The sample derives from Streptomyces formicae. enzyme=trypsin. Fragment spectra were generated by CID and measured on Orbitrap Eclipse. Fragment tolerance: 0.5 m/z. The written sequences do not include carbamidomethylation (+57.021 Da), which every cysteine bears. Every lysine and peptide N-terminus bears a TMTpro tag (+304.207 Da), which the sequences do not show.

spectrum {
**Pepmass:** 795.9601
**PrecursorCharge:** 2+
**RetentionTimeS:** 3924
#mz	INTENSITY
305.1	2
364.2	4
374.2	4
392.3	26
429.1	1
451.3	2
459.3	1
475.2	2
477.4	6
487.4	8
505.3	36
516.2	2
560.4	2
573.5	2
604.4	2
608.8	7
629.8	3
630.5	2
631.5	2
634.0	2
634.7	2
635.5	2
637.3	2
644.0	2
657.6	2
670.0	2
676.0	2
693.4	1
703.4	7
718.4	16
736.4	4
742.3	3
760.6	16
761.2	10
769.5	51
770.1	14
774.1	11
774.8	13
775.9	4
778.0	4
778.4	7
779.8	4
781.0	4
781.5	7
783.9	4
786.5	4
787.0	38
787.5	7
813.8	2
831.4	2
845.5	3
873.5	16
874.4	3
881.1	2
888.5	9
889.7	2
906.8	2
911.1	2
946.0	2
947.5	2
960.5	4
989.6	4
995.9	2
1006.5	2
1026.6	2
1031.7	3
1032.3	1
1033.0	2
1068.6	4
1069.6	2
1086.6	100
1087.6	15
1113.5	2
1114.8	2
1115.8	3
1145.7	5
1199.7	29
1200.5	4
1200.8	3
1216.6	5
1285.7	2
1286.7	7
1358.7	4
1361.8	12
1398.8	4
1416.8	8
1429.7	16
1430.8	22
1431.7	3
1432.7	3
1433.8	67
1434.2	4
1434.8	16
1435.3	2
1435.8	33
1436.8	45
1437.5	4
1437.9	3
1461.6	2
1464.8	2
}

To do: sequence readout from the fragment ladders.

For the precursor at m/z 795.9601 in charge state 2+, the neutral mass is 1589.906 Da.

y ladder (C-terminus first), start = water + proton (19.018):
y? 718.4: +699.4 = an unread stretch
y? 831.4: +113.0 = L/I
y? 888.5: +57.1 = G
y? 989.6: +101.1 = T
y? 1086.6: +97.0 = P
y? 1199.7: +113.1 = L/I
Difference between MH+ and the last y ion: 391.2 = S with the terminal +304.21

b series, reading in from the N-terminus, initial value a proton (1.007):
b1 392.3: +391.3 = S with the terminal +304.21
b2 505.3: +113.0 = L/I
b4 703.4: +198.1 = a gap that may be P + T, or V + V (this step gives no order)
b5 760.6: +57.2 = G
b6 873.5: +112.9 = L/I
b7 960.5: +87.0 = S
b8 1031.7: +71.2 = A
b9 1145.7: +114.0 = N
b10 1216.6: +70.9 = A
b12 1416.8: +200.2 = a gap that may be A + E, or L/I + S, or T + V (this step gives no order)
What remains between the final b ion and the whole peptide (MH+, less water)? 156.1 = R

Putting the steps together: SLPTGLSANA(200.2 Da)R. This is not a full sequence. L stands for leucine or isoleucine, which have the same mass.

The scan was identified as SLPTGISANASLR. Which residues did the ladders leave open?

200.2: SL, 200.116 by calculation
The peptide's calculated mass is 1589.906 Da.

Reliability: confident
Annotated peaks: y7 718.4, y8 +I 831.4, y9 +G 888.5, y10 +T 989.6, y11 +P 1086.6, y12 +L 1199.7, b1 +S 392.3, b2 +L 505.3, b4 +PT 703.4, b5 +G 760.6, b6 +I 873.5, b7 +S 960.5, b8 +A 1031.7, b9 +N 1145.7, b10 +A 1216.6, b12 +SL 1416.8, y11-H2O 1068.6, b2-H2O 487.4, b11-H2O 1285.7, b11-NH3 1286.7, b12-H2O 1398.8, a1 364.2, a2 477.4, a6 845.5, precursor-H2O²⁺ 787.0, b6 iso1 874.4, y9 iso1 889.7, y11 iso1 1087.6, y12 iso1 1200.5